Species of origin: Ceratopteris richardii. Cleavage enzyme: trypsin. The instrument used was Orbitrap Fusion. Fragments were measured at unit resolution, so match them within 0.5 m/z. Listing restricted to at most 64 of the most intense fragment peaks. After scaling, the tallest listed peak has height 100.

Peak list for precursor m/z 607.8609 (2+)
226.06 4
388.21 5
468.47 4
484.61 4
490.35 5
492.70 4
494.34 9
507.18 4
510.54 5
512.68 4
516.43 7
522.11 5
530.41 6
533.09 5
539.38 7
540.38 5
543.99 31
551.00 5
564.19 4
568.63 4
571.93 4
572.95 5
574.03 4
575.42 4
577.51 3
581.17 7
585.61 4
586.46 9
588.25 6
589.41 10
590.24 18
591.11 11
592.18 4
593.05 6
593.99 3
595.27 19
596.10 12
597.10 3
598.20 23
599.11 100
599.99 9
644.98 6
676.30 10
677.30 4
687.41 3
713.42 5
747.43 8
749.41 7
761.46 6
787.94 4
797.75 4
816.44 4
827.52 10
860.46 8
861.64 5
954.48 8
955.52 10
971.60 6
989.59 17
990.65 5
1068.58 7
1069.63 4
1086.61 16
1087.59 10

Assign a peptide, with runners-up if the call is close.
KPELAPTAFLK
Estimated probability: 0.99
Not ruled out: none found

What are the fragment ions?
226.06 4 b2+
388.21 5 ?
468.47 4 ?
484.61 4 ?
490.35 5 ?
492.70 4 ?
494.34 9 ?
507.18 4 ?
510.54 5 ?
512.68 4 ?
516.43 7 ?
522.11 5 ?
530.41 6 ?
533.09 5 ?
539.38 7 b5+
540.38 5 ?
543.99 31 y10++
551.00 5 ?
564.19 4 ?
568.63 4 ?
571.93 4 ?
572.95 5 ?
574.03 4 ?
575.42 4 ?
577.51 3 ?
581.17 7 ?
585.61 4 ?
586.46 9 ?
588.25 6 ?
589.41 10 ?
590.24 18 ?
591.11 11 ?
592.18 4 ?
593.05 6 ?
593.99 3 ?
595.27 19 ?
596.10 12 ?
597.10 3 ?
598.20 23 ?
599.11 100 p-H2O++
599.99 9 ?
644.98 6 ?
676.30 10 y6+
677.30 4 y6+ isotope
687.41 3 ?
713.42 5 ?
747.43 8 y7+
749.41 7 ?
761.46 6 ?
787.94 4 ?
797.75 4 ?
816.44 4 ?
827.52 10 ?
860.46 8 y8+
861.64 5 y8+ isotope
954.48 8 ?
955.52 10 b9+
971.60 6 y9-H2O+
989.59 17 y9+
990.65 5 y9+ isotope
1068.58 7 ?
1069.63 4 ?
1086.61 16 y10+
1087.59 10 y10+ isotope

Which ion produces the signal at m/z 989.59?
mz=989.59; ion=y9+; description=the last 9 residues (ELAPTAFLK), charge 1+

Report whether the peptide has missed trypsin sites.
Count: 0.

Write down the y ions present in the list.
y6, y7, y8, y9 and y10.

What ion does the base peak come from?
That peak, m/z 599.11, is p-H2O++: the whole peptide after loss of water.